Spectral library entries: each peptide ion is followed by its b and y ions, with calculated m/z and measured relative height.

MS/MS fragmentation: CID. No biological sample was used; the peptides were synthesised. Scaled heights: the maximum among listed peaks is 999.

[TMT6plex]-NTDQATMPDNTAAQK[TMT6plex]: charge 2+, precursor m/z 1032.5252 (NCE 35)
344.213	30	b1
376.276	80	y1
445.261	30	b2
488.767	10	y7(2+)
504.334	60	y2
560.288	509	b3
575.371	110	y3
646.409	70	y4
688.346	150	b4
688.856	20	y11(2+)
747.456	70	y5
759.383	160	b5
860.431	370	b6
861.499	639	y6
976.526	50	y7
991.472	619	b7
1073.579	999	y8
1203.551	440	b9
1204.619	300	y9
1305.667	220	y10
1317.594	50	b10
1376.704	120	y11
1418.642	30	b11
1489.679	70	b12
1504.763	230	y12
1560.716	50	b13
1619.790	20	y13
1688.775	60	b14
1720.837	30	y14

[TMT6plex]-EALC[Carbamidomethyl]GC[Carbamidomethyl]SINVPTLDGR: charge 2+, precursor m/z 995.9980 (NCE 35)
347.167	30	y3
359.213	150	b1
430.250	210	b2
460.251	20	y4
543.334	240	b3
561.299	40	y5
658.352	879	y6
703.365	190	b4
757.420	210	y7
760.386	100	b5
816.895	10	y15(2+)
871.463	260	y8
920.417	180	b6
984.547	50	y9
1007.449	130	b7
1071.579	140	y10
1120.533	230	b8
1231.610	80	y11
1234.576	559	b9
1288.631	290	y12
1333.644	999	b10
1430.697	30	b11
1448.662	300	y13
1531.745	50	b12
1561.746	160	y14
1632.783	220	y15
1644.829	40	b13
1759.856	519	b14
1816.877	40	b15

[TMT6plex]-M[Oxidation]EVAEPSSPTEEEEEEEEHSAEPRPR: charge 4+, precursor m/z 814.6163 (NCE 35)
263.166	20	y4(2+)
272.172	20	y2
406.722	10	y7(2+)
475.252	20	y8(2+)
506.248	80	b2
525.326	40	y4
539.773	20	y9(2+)
604.294	40	y10(2+)
605.317	240	b3
661.284	10	y16(3+)
668.816	30	y11(2+)
676.354	300	b4
694.966	10	y17(3+)
727.317	739	y18(3+)
733.337	50	y12(2+)
756.328	310	y19(3+)
785.339	10	y20(3+)
797.858	40	y13(2+)
805.396	819	b5
817.690	20	y21(3+)
860.704	30	y22(3+)
862.380	70	y14(2+)
917.406	20	y24(3+)
926.901	120	y15(2+)
989.481	60	b7
991.422	90	y16(2+)
995.431	10	b24(3+)
1041.946	140	y17(2+)
1076.513	120	b8
1090.472	999	y18(2+)
1133.988	300	y19(2+)
1173.566	20	b9
1177.504	250	y20(2+)
1226.031	909	y21(2+)
1290.552	50	y22(2+)
1326.071	40	y23(2+)

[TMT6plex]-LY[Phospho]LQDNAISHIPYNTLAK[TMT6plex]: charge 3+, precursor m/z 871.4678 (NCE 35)
343.254	50	b1
376.276	160	y1
447.313	40	y2
518.305	20	y7(2+)
560.397	60	y3
574.847	30	y8(2+)
586.284	50	b2
643.377	40	y9(2+)
661.445	40	y4
686.893	50	y10(2+)
699.368	50	b3
732.858	420	b10(2+)
743.435	30	y11(2+)
775.488	320	y5
778.954	50	y12(2+)
789.400	420	b11(2+)
827.427	160	b4
835.975	849	y13(2+)
837.926	80	b12(2+)
893.488	40	y14(2+)
919.458	40	b13(2+)
938.551	40	y6
942.453	80	b5
957.518	30	y15(2+)
976.479	50	b14(2+)
1014.060	20	y16(2+)
1027.003	30	b15(2+)
1035.604	999	y7
1056.496	30	b6
1083.545	20	b16(2+)
1119.064	60	b17(2+)
1127.534	40	b7
1135.575	50	y17(2+)
1148.688	80	y8
1240.618	130	b8
1285.747	20	y9
1327.650	30	b9
1577.793	20	b11

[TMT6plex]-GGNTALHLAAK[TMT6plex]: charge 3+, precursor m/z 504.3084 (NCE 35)
316.221	10	y4(2+)
376.276	230	y1
384.750	170	y5(2+)
440.746	999	b7(2+)
441.292	659	y6(2+)
447.313	360	y2
476.811	30	y7(2+)
497.288	220	b8(2+)
518.350	819	y3
532.806	270	b9(2+)
559.304	30	b4
568.325	90	b10(2+)
584.356	10	y9(2+)
612.867	20	y10(2+)
630.341	240	b5
631.434	549	y4
743.425	579	b6
768.493	40	y5
880.484	10	b7
881.577	10	y6